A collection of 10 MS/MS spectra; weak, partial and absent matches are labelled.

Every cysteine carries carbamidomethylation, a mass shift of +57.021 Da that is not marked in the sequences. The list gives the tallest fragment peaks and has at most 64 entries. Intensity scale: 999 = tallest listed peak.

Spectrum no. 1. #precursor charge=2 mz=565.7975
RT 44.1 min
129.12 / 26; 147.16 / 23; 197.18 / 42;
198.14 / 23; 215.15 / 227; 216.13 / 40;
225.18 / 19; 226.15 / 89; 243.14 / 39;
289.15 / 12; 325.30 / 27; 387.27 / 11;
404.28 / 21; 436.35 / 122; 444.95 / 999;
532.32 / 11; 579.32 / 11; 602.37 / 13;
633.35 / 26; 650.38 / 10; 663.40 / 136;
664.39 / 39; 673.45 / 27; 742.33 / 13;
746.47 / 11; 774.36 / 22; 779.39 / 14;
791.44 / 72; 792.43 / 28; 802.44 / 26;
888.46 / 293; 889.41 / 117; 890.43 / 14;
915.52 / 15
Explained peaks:
147.16 → y1 +K
404.28 → y4 +GSL
663.40 → y6 +VC
791.44 → y7 +Q
888.46 → y8 +P
444.95 → y8^2
243.14 → b2 +EI
129.12 → y1-H2O
774.36 → y7-NH3
225.18 → b2-H2O
226.15 → b2-NH3
215.15 → a2
664.39 → y6 M+1
792.43 → y7 M+1
889.41 → y8 M+1
Proposed sequence: EIPQVCGSLK
Reliability: very likely, 90%
Elemental formula: C48H83N13O16S
Theoretical neutral mass: 1129.5801 Da
Matched intensity: 82%
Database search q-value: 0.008

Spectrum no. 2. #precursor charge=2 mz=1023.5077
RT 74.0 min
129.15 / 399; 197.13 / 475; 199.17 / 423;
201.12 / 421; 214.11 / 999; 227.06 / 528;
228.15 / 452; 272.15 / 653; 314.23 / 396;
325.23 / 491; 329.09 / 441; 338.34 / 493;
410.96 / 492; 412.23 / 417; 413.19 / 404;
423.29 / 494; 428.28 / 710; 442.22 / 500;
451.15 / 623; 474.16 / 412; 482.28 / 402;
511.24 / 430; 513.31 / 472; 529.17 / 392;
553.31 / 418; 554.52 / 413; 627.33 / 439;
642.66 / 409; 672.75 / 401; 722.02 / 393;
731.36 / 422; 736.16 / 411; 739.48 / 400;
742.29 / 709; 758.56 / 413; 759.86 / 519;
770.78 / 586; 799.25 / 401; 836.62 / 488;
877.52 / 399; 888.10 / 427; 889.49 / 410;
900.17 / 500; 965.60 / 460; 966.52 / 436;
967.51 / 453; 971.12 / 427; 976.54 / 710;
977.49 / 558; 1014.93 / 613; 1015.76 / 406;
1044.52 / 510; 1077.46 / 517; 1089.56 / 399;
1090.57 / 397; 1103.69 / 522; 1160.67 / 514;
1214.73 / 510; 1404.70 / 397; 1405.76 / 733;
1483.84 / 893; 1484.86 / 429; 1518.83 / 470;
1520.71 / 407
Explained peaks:
627.33 → y5
1077.46 → y9
1404.70 → y12 +PMV
214.11 → b2 +VN
428.28 → b4 +VD
739.48 → b7 +VDP
197.13 → b2-NH3
1014.93 → prec-H2O^2
Proposed sequence: VNVDVDPMVYMVGIGYKF
Reliability: toss-up, 45%

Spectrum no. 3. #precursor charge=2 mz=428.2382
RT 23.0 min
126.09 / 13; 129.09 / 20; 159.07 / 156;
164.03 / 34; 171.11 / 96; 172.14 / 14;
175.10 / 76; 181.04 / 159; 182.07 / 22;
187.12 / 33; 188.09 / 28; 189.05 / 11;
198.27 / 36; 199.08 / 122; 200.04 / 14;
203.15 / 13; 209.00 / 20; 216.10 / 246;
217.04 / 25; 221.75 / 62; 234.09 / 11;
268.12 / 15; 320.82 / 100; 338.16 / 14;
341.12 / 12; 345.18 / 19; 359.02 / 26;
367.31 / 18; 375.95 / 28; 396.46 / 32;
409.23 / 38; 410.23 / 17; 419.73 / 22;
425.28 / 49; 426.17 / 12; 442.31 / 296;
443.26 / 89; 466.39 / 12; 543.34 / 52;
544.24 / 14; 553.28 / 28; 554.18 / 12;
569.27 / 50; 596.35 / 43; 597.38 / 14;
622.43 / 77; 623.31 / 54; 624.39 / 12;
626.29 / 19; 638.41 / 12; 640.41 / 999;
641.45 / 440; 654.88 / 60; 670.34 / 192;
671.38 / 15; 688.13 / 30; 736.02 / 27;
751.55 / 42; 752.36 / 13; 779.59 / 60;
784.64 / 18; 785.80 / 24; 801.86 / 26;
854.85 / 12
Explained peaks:
175.10 → y1 +R
442.31 → y4 +PAV
221.75 → y4^2
543.34 → y5 +T
640.41 → y6 +P
320.82 → y6^2
216.10 → b2 +SQ
425.28 → y4-NH3
622.43 → y6-H2O
199.08 → b2-NH3
426.17 → y4-NH3 M+1
443.26 → y4 M+1
544.24 → y5 M+1
641.45 → y6 M+1
Proposed sequence: SQPTPAVR
Reliability: very likely, 90%
Elemental formula: C36H62N12O12
Theoretical neutral mass: 854.4610 Da
Matched intensity: 61%
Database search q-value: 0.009

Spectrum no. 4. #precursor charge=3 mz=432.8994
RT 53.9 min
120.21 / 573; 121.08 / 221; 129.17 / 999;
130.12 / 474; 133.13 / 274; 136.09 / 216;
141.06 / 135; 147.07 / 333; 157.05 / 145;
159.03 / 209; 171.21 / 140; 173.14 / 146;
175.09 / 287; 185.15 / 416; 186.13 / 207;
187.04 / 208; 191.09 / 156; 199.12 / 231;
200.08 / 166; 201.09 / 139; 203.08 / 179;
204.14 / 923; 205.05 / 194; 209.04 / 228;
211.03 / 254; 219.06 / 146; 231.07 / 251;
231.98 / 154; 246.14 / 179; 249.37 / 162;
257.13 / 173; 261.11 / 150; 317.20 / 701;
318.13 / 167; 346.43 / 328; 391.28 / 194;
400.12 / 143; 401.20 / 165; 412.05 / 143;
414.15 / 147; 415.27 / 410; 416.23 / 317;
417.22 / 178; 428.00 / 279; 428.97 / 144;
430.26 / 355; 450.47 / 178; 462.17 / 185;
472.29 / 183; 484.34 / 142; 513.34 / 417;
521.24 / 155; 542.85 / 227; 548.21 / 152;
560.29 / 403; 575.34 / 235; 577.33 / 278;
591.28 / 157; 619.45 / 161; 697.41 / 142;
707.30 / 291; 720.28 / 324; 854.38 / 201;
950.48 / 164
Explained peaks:
147.07 → y1 +K
204.14 → y2 +G
317.20 → y3 +I
159.03 → y3^2
430.26 → y4 +I
577.33 → y5 +F
950.48 → y8 +DEE
575.34 → y10^2 +AK
219.06 → b2 +FA
462.17 → b4 +KD
591.28 → b5 +E
720.28 → b6 +E
187.04 → y2-NH3
191.09 → a2
120.21 → imm F
Proposed sequence: FAKDEEFIIGK
Reliability: near certain, 98%
Elemental formula: C61H93N13O18
Theoretical neutral mass: 1295.6762 Da
Matched intensity: 30%
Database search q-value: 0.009

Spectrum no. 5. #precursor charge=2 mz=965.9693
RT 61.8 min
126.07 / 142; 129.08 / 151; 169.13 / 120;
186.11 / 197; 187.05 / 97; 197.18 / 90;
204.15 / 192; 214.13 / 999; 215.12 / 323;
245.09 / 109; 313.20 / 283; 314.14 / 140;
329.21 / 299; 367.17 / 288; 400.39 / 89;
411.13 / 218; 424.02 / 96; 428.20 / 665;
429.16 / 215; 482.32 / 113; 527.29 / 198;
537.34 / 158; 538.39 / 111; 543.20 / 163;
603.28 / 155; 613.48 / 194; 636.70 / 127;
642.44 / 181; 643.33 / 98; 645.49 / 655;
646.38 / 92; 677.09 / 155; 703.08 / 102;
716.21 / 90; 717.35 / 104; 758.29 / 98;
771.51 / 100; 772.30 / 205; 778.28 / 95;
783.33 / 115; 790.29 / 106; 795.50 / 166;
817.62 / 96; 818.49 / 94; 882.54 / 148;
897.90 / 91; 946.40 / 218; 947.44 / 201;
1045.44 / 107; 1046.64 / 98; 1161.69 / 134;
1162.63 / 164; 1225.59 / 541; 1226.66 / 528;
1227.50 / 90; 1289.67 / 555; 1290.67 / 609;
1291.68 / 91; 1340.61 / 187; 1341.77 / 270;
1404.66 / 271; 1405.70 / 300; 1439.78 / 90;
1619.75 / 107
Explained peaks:
367.17 → y3 +GYK
537.34 → y5 +GI
783.33 → y7 +M[+15.9949]V
946.40 → y8 +Y
1045.44 → y9 +V
1289.67 → y11 +PM[+15.9949]
645.49 → y11^2
1404.66 → y12 +D
703.08 → y12^2
214.13 → b2 +VN
313.20 → b3 +V
428.20 → b4 +D
527.29 → b5 +V
642.44 → b6 +D
129.08 → y1-H2O
197.18 → b2-NH3
411.13 → b4-NH3
186.11 → a2
429.16 → b4 M+1
643.33 → b6 M+1
Proposed sequence: VNVDVDPM[+15.9949]VYM[+15.9949]VGIGYK
Reliability: very likely, 95%
Elemental formula: C86H135N19O27S2
Theoretical neutral mass: 1929.9216 Da
Matched intensity: 43%
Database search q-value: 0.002

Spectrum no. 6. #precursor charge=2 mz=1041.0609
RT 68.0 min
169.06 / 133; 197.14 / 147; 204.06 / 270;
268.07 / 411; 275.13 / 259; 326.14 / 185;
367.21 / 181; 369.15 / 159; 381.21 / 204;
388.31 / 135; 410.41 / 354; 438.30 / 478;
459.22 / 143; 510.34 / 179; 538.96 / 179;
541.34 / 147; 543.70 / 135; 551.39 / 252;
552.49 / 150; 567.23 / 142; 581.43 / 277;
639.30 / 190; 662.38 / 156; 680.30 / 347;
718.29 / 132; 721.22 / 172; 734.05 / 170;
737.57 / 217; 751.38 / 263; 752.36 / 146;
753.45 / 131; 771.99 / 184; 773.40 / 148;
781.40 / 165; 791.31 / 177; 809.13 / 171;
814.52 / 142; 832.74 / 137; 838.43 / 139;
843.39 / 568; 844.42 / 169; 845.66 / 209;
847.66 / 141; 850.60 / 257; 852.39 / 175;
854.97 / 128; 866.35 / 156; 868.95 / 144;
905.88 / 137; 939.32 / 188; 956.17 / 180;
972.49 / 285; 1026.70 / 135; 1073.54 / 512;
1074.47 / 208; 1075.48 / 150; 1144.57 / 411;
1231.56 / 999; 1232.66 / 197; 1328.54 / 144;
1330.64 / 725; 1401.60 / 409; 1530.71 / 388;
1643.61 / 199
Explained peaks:
204.06 → y2 +GK
275.13 → y3 +A
388.31 → y4 +I
459.22 → y5 +A
843.39 → y9
972.49 → y10 +E
1073.54 → y11 +T
1144.57 → y12 +A
1231.56 → y13 +S
1330.64 → y14 +V
1401.60 → y15 +A
1530.71 → y16 +E
956.17 → y20^2
268.07 → b3 +GLP
367.21 → b4 +V
438.30 → b5 +A
551.39 → b6 +I
680.30 → b7 +E
751.38 → b8 +A
850.60 → b9 +V
662.38 → b7-H2O
752.36 → b8 M+1
844.42 → y9 M+1
1074.47 → y11 M+1
1232.66 → y13 M+1
Proposed sequence: GLPVAIEAVSATEGPTEAIAGK
Reliability: near certain, 99%
Elemental formula: C91H153N23O32
Theoretical neutral mass: 2080.1052 Da
Matched intensity: 56%
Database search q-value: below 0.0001

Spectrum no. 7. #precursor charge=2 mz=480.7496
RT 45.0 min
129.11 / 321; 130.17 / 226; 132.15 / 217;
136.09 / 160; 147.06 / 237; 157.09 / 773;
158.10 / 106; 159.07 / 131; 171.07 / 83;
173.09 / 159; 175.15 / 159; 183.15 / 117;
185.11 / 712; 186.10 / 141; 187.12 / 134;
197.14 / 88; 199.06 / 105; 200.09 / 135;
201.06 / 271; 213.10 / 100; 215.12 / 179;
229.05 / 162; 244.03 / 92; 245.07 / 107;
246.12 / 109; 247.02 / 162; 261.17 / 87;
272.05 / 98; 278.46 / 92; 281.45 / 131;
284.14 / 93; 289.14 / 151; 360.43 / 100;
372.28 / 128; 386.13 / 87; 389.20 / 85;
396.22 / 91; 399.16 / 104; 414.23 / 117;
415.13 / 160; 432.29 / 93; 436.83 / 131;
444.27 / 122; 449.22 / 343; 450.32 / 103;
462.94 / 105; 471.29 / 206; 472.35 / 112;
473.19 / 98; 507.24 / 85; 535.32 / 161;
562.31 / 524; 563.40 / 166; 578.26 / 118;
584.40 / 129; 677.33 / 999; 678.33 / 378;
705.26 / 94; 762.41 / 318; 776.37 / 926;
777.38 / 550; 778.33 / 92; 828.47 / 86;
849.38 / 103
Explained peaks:
175.15 → y1 +R
289.14 → y3 +GG
449.22 → y4 +C
562.31 → y5 +L
677.33 → y6 +D
776.37 → y7 +V
185.11 → b2 +AL
284.14 → b3 +V
399.16 → b4 +D
215.12 → y2-NH3
157.09 → a2 or y1-H2O
450.32 → y4 M+1
563.40 → y5 M+1
678.33 → y6 M+1
777.38 → y7 M+1
Proposed sequence: ALVDLCGGR
Reliability: very likely, 95%
Elemental formula: C39H69N13O13S
Theoretical neutral mass: 959.4859 Da
Matched intensity: 48%
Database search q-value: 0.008

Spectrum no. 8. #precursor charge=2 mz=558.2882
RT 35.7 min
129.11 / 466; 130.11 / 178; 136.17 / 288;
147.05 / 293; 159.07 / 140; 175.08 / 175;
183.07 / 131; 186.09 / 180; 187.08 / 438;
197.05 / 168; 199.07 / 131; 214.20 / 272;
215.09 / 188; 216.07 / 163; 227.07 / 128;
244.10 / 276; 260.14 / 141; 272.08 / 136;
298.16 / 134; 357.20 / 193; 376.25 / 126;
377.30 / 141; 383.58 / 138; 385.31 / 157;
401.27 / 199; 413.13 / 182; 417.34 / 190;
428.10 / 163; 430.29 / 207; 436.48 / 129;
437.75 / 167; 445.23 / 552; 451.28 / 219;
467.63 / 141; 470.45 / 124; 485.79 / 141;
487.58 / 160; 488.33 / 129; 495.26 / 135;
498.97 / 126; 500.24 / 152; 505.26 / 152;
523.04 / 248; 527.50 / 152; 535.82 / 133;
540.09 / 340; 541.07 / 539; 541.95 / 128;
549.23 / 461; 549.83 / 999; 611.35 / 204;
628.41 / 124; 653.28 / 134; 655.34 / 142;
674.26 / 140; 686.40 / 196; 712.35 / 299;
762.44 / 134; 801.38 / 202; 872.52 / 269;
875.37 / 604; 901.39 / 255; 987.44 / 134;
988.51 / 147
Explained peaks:
147.05 → y1 +K
260.14 → y2 +L
445.23 → y4 +GQ
686.40 → y6 +QI
801.38 → y7 +D
401.27 → y7^2
872.52 → y8 +A
987.44 → y9 +D
244.10 → b2 +QD
430.29 → b4 +AD
129.11 → y1-H2O
227.07 → b2-NH3
298.16 → b3-NH3
413.13 → b4-NH3
540.09 → b5-H2O
653.28 → b6-H2O
549.23 → prec-H2O^2
Proposed sequence: QDADQIGQLK
Reliability: very likely, 95%
Elemental formula: C46H78N14O18
Theoretical neutral mass: 1114.5619 Da
Matched intensity: 31%
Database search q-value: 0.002

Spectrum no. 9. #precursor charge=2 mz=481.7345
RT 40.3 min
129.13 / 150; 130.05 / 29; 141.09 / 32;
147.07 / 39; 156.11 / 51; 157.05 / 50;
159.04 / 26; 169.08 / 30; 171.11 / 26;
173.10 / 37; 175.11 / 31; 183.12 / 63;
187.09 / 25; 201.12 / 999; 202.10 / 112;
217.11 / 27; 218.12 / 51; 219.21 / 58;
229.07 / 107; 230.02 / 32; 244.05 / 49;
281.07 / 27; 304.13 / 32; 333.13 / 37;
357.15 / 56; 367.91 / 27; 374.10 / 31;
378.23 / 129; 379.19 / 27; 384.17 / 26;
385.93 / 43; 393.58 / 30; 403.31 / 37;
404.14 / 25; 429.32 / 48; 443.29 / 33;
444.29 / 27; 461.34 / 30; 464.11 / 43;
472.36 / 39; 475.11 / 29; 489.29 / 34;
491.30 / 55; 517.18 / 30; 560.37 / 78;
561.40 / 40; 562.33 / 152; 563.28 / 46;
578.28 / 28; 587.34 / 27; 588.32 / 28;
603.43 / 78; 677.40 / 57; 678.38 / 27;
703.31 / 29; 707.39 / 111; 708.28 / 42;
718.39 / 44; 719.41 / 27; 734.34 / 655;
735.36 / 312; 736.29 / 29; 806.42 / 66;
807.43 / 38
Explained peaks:
147.07 → y1 +K
218.12 → y2 +A
378.23 → y3 +C
491.30 → y4 +L
562.33 → y5 +A
677.40 → y6 +D
734.34 → y7 +G
229.07 → b2 +DI
129.13 → y1-H2O
201.12 → a2
379.19 → y3 M+1
563.28 → y5 M+1
678.38 → y6 M+1
735.36 → y7 M+1
Proposed sequence: DIGDALCAK
Reliability: near certain, 98%
Elemental formula: C39H67N11O15S
Theoretical neutral mass: 961.4539 Da
Matched intensity: 58%
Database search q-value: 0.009

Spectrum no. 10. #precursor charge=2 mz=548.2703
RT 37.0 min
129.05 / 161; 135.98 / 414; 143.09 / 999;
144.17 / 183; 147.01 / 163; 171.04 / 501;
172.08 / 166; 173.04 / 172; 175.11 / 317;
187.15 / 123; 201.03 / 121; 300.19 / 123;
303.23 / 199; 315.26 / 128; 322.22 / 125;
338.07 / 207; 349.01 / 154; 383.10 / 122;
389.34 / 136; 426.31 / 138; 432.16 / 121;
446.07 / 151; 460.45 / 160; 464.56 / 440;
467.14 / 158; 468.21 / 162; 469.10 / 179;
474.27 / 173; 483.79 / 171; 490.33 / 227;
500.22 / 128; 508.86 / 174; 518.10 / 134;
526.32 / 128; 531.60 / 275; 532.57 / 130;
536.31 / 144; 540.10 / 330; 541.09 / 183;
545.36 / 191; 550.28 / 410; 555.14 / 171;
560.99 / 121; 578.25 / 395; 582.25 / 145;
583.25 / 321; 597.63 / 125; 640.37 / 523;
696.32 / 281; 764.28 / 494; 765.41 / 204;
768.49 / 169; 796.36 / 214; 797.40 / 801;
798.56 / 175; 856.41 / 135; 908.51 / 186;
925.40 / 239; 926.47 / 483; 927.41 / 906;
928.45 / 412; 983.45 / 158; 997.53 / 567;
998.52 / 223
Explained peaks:
175.11 → y1 +R
338.07 → y2 +Y
467.14 → y3 +E
582.25 → y4 +D
796.36 → y6 +TL
925.40 → y7 +E
171.04 → b2 +VA
300.19 → b3 +E
383.10 → b4-H2O
143.09 → a2
135.98 → imm Y
Proposed sequence: VAETLDEYR
Reliability: very likely, 85%
Elemental formula: C47H74N12O18
Theoretical neutral mass: 1094.5244 Da
Matched intensity: 21%
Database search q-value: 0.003

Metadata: Protein cleavage by trypsin. Mass spectrometer: Orbitrap Fusion. Fragmentation method: HCD. The fragment scans are low resolution (about ±0.5 m/z).